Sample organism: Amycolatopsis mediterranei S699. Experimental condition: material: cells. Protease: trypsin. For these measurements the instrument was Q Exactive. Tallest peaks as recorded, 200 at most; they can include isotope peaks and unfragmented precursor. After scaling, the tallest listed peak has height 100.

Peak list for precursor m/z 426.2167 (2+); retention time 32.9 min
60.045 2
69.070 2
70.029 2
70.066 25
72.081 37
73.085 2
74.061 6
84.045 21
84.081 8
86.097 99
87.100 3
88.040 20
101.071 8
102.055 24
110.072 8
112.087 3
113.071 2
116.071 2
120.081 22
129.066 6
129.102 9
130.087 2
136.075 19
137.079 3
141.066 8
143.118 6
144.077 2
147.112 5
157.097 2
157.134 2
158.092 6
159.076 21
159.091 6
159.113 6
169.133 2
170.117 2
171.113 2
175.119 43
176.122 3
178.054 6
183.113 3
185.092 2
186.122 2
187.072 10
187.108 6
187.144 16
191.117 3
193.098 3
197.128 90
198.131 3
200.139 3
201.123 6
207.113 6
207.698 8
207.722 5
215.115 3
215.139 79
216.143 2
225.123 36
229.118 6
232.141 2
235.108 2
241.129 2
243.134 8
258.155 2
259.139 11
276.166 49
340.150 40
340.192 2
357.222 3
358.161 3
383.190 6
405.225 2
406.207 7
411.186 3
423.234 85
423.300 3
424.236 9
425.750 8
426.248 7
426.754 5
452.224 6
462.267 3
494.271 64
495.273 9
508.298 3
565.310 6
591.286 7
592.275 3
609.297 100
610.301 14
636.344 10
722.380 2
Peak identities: y1 175.119, y2 276.166, y3 423.234, y4 494.271, y5 609.297, y6 722.380, b2 243.134, b3 358.161, y1-NH3 158.092, y2-H2O 258.155, y2-NH3 259.139, y3-H2O 405.225, y3-NH3 406.207, y5-H2O 591.286, y5-NH3 592.275, b2-H2O 225.123, b3-H2O 340.150, b4-H2O 411.186, a1 102.055, a2 215.139, int. DA-CO 159.076, int. DA 187.072, int. LD-CO 201.123, int. LD 229.118, imm T 74.061, imm E-H2O 84.045, imm L/I 86.097, imm D 88.040, imm R-NH3 112.087, imm F 120.081, imm L/I 13C 87.100, y1 13C 176.122, a2 13C 216.143, y3 13C 424.236, y4 13C 495.273, y5 13C 610.301
Peptide: ELDAFTR, probability 99%
Modified residues: none; Elemental formula: C37H58N10O13; Calculated mass: 850.4185 Da; Mass error: +0.4 ppm; Cleavages seen: 6 of 6; Protein match: FO synthase (fbiC, A0A9R0P3F5); Position in protein: 501-507; Taxon: Amycolatopsis mediterranei; Order taken from the database: none